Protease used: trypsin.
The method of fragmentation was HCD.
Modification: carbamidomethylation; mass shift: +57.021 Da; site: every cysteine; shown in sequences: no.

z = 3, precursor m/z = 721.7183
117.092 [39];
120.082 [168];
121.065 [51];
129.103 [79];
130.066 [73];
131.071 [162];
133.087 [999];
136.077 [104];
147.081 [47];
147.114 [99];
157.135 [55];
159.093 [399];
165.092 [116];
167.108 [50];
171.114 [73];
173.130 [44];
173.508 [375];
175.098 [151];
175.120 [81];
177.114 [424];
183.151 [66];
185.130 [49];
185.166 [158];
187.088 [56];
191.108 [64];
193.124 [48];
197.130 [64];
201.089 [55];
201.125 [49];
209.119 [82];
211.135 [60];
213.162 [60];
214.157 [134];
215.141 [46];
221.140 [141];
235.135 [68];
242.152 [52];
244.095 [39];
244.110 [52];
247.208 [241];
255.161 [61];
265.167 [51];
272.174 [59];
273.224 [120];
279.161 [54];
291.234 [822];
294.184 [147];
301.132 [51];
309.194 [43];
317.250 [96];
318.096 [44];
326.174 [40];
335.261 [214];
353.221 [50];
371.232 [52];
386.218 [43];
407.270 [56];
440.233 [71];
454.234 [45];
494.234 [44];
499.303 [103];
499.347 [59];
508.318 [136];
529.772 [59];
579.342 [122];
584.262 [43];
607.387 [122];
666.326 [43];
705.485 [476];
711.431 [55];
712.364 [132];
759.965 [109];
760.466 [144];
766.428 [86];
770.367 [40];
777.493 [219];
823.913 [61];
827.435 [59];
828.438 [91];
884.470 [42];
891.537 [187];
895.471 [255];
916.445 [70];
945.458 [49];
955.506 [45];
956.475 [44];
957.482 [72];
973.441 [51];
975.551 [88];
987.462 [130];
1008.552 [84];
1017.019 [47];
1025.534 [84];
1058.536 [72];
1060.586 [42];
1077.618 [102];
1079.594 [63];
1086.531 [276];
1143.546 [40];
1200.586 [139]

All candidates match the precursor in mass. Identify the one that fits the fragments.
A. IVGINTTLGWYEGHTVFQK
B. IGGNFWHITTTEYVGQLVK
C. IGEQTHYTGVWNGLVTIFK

IGEQTHYTGVWNGLVTIFK (C). Count of matched b and y ions: 3 for A, 3 for B and 14 for C.

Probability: 99%
Ion assignments: 159.093 is imm(W), 1086.531 is b10+, 777.493 is y7+, 891.537 is y8+, 120.082 is imm(F), 294.184 is y2+, 760.466 is y7-NH3+, 508.318 is y4+, 987.462 is b9+, 607.387 is y5+, 136.077 is imm(Y), 1077.618 is y9+, 147.114 is y1+, 1025.534 is y18++, 129.103 is y1-H2O+, 171.114 is b2+, 1058.536 is a10+, 407.270 is y3+, 371.232 is internal GLVT, 1017.019 is y18-NH3++, 494.234 is b9++, 666.326 is b6+, 1060.586 is y9-NH3+, 770.367 is b14-NH3++